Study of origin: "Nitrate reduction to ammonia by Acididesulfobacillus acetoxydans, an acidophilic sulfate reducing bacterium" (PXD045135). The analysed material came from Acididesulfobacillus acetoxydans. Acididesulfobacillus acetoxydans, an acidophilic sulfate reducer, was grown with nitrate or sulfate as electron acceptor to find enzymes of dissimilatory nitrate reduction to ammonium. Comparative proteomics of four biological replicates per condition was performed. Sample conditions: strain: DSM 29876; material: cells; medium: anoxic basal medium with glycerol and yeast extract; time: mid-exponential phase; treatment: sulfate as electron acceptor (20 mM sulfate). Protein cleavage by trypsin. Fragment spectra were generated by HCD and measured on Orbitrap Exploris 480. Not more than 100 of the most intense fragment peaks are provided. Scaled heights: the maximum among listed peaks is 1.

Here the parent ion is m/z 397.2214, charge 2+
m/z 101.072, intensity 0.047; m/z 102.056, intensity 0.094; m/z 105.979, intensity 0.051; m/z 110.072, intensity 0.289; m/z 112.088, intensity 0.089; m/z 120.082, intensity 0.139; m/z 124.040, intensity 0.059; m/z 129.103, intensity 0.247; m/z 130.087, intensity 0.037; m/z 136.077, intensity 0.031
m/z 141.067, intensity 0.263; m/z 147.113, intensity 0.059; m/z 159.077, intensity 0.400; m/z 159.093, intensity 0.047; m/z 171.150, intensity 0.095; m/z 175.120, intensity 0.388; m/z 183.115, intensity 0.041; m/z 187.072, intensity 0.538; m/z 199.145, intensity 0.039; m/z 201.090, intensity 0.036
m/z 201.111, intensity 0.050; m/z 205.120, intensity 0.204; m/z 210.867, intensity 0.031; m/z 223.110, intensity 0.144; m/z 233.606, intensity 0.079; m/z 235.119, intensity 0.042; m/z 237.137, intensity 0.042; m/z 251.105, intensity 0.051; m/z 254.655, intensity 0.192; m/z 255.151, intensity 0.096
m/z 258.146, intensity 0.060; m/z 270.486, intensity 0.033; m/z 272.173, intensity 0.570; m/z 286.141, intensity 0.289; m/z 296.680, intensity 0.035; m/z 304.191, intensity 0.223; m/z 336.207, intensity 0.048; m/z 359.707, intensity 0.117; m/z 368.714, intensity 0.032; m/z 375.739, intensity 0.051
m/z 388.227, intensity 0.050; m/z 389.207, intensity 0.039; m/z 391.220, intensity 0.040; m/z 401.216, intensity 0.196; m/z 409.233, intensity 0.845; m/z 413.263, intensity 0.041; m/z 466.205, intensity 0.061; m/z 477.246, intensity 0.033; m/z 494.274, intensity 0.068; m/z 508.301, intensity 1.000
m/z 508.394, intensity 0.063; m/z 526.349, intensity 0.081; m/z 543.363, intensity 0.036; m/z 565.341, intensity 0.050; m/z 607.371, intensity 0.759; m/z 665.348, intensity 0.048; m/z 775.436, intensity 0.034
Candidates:
  GEVVHPR (prob. 0.99)
PTMs: none
Formula: C34H56N12O10
Monoisotopic mass: 792.4242 Da
Error: +5.0 ppm
Bonds covered: 6 of 6
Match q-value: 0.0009
From protein: Small acid-soluble spore protein, alpha/beta-type, conserved site (DEACI_0550, A0A8S0W237)
Protein positions: 143-149
Protein's organism: Acididesulfobacillus acetoxydans
Observed mass: 792.428 Da
Residues the ladder does not order: none
Fragment ions:
y1 175.120
y2 272.173
y3 409.233
y4 508.301
y4^2 254.655
y5 607.371
y5^2 304.191
y6^2 368.714
b2 187.072
b3 286.141
y3-H2O 391.220
y6-H2O^2 359.707
a2 159.077
a3 258.146
int(VV-CO) 171.150
int(VV) 199.145
int(HP) 235.119
int(VH) 237.137
int(VVH) 336.207
immonium E 102.056
immonium H 110.072
immonium R-NH3 112.088